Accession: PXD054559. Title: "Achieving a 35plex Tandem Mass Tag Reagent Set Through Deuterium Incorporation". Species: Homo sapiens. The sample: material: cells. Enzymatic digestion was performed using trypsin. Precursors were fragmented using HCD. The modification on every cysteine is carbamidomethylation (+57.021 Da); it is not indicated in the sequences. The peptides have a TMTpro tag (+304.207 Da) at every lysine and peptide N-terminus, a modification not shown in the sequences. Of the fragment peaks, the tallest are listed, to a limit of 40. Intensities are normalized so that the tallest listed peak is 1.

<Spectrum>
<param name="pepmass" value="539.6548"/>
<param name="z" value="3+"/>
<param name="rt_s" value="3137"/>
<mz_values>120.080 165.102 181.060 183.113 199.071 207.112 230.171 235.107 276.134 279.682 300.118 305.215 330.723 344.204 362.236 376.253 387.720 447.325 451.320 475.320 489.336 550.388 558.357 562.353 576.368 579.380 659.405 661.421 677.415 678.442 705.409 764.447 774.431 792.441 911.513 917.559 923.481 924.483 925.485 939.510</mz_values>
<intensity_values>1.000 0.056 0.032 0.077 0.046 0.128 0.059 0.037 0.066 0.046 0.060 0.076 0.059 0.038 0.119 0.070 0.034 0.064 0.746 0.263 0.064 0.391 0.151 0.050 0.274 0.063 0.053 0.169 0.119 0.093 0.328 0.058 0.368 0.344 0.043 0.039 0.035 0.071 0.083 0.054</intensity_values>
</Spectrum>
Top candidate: GITESFQVK
Assignment confidence: 0.99
Modifications: only the fixed ones; Chemical formula: C61[13C]14H123N13[15N]4O21; Precursor error: -0.3 ppm; Cleavages seen: 8 of 8; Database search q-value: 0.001; Protein match: T-complex protein 1 subunit beta (CCT2, P78371); Precursor neutral mass: 1615.943 Da; Order not shown by the fragments: none
Annotation: 451.320 = y1 | 550.388 = y2 | 678.442 = y3 | 362.236 = b1 | 475.320 = b2 | 576.368 = b3 | 705.409 = b4 | 792.441 = b5 | 939.510 = b6 | 661.421 = y3-NH3 | 558.357 = b3-H2O | 774.431 = b5-H2O | 447.325 = a2 | 677.415 = a4 | 764.447 = a5 | 911.513 = a6 | 207.112 = internal SF-CO | 235.107 = internal SF | 276.134 = internal FQ | 120.080 = imm F | 305.215 = cleaved tag